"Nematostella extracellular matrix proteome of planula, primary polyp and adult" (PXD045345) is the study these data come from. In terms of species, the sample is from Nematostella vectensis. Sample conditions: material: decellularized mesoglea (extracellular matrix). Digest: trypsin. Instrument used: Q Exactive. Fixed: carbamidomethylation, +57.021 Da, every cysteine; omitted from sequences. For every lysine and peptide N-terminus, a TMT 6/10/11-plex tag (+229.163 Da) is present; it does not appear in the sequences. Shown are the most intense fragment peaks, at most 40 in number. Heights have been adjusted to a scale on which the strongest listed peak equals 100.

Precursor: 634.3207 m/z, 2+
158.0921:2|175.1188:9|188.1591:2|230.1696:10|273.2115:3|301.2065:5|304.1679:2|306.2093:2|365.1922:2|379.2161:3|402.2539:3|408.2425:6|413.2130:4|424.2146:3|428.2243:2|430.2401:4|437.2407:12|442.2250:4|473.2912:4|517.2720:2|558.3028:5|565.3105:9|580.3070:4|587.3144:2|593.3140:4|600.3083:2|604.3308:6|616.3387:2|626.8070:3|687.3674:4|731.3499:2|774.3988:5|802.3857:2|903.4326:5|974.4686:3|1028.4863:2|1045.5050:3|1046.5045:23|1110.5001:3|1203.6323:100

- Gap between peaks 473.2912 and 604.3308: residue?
  A gap of 131.0396 fits methionine (M), residue mass 131.0405.

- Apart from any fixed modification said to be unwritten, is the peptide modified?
  Yes, the peptide is modified: oxidation on M5.

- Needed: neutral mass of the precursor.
  Multiplying (m/z − 1.00728) by 2 gives a neutral mass of 1266.627 Da.

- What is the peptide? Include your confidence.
  ATAMM(ox)SPSAR, probability 95%

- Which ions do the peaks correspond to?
  y1-NH3+ at 158.0921; y1+ at 175.1188; cleaved tag at 230.1696; a1+ at 273.2115; b1+ at 301.2065; b2+ at 402.2539; y4-NH3+ at 413.2130; y4+ at 430.2401; b3+ at 473.2912; y5+ at 517.2720; y6-CH4SO+ at 600.3083; b4+ at 604.3308; b5-CH4SO+ at 687.3674; y7-CH4SO+ at 731.3499; b6-CH4SO+ at 774.3988; y8-CH4SO+ at 802.3857; y9-CH4SO+ at 903.4326

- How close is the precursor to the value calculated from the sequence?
  +0.4 ppm, based on a calculated m/z of 634.3204.